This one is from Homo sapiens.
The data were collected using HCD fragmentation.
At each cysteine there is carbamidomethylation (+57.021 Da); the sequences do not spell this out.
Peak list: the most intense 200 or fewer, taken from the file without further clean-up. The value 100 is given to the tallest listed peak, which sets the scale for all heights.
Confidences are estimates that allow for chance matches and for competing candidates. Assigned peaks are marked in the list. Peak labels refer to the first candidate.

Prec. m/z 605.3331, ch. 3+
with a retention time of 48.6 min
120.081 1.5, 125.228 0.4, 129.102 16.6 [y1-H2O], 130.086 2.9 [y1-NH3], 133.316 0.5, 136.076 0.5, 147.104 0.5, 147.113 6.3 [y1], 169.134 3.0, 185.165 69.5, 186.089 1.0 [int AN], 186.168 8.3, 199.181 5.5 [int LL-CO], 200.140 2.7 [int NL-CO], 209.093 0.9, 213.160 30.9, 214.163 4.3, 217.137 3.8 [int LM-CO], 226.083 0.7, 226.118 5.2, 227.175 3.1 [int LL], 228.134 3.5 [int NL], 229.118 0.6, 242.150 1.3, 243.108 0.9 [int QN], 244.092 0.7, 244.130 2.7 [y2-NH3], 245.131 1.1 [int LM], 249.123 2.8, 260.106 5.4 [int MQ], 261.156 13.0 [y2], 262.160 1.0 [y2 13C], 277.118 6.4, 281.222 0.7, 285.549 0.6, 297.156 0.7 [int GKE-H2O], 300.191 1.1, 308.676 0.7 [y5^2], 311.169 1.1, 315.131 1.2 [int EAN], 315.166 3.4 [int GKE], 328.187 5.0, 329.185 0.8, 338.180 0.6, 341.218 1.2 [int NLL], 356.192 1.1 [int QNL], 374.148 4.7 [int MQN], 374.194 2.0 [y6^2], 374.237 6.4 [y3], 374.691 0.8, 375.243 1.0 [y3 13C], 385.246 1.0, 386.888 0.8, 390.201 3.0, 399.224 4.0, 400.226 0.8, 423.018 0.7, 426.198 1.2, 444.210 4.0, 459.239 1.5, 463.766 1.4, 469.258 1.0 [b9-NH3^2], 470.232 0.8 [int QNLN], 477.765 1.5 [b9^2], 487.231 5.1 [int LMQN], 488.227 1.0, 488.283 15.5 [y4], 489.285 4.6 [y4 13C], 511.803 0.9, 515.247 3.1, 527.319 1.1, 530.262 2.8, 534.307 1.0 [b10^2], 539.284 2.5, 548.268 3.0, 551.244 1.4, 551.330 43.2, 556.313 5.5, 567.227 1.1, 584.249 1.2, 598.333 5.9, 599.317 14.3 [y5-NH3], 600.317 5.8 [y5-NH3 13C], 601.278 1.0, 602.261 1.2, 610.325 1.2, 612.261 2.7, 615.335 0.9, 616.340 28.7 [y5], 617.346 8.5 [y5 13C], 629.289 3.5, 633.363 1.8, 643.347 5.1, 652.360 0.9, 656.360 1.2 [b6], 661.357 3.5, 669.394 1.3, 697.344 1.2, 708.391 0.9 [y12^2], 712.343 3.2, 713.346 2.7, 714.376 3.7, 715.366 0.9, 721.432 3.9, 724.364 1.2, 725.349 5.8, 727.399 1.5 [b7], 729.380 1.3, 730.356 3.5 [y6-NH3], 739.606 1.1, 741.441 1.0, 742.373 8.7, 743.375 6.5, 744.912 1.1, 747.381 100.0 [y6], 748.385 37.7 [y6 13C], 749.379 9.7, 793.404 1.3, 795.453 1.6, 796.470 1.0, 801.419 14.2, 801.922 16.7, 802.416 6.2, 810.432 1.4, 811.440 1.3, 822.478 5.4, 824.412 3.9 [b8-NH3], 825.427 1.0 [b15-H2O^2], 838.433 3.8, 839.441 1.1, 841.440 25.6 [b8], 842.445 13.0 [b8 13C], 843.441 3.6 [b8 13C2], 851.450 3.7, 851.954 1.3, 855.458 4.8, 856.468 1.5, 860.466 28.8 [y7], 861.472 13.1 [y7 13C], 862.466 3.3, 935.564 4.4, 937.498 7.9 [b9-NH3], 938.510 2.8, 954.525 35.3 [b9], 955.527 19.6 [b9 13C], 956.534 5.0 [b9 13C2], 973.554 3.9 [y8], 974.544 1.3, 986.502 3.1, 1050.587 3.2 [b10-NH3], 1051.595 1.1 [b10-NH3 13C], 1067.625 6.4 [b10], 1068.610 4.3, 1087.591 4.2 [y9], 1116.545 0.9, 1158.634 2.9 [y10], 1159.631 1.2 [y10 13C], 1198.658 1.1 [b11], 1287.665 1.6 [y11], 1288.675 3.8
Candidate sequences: {"[+43.0058]-KGLGKEANLLMQNLNK": "85%"}
Mods: carbamylation on the N-terminus; Formula: C77H136N24O24S; Monoisotopic mass: 1812.9880 Da; Precursor error: -5.8 ppm; Cleavages seen: 12 of 15; From protein: Beta-taxilin (TXLNB, Q8N3L3); Position in protein: 139-154; Protein's organism: Homo sapiens